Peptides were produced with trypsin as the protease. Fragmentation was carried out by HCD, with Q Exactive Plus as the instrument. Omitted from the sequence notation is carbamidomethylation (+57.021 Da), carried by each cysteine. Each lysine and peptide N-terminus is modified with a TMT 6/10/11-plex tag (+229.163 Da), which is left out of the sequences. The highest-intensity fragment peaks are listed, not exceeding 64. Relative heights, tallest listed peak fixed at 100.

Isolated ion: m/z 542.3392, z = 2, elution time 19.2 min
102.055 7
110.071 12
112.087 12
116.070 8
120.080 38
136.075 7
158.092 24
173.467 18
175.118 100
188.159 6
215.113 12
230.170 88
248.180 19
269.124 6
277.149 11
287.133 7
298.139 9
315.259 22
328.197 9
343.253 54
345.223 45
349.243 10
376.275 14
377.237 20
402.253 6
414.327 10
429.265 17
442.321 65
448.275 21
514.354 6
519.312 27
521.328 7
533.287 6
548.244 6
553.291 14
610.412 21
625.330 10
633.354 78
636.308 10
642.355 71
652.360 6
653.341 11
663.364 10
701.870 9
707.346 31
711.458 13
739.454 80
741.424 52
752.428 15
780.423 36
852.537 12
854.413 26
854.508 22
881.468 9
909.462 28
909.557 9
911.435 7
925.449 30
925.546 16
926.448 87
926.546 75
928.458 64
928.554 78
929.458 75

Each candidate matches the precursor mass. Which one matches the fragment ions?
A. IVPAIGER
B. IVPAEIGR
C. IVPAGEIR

Select B (IVPAEIGR).

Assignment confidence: 0.99
Matched peaks:
| m/z | ion |
|---|---|
| 102.055 | Imm-E |
| 112.087 | Imm-R-NH3 |
| 158.092 | y(1)-NH3 |
| 175.118 | y(1) |
| 215.113 | y(2)-NH3 |
| 230.170 | whole tag |
| 298.139 | internal PAE |
| 315.259 | a(1) |
| 328.197 | y(3)-NH3 |
| 343.253 | b(1) |
| 345.223 | y(3) |
| 414.327 | a(2) |
| 442.321 | b(2) |
| 610.412 | b(4) |
| 625.330 | y(6)-NH3 |
| 642.355 | y(6) |
| 711.458 | a(5) |
| 739.454 | b(5) |
| 741.424 | y(7) |
| 852.537 | b(6) |
| 909.557 | b(7) |
Probably mixed in: FAANFER, 2+, precursor 542.29. Ions: b(2) 448.275, b(3) 519.312, b(4) 633.354, y(5) 636.308, y(6) 707.346, b(5) 780.423, b(6) 909.462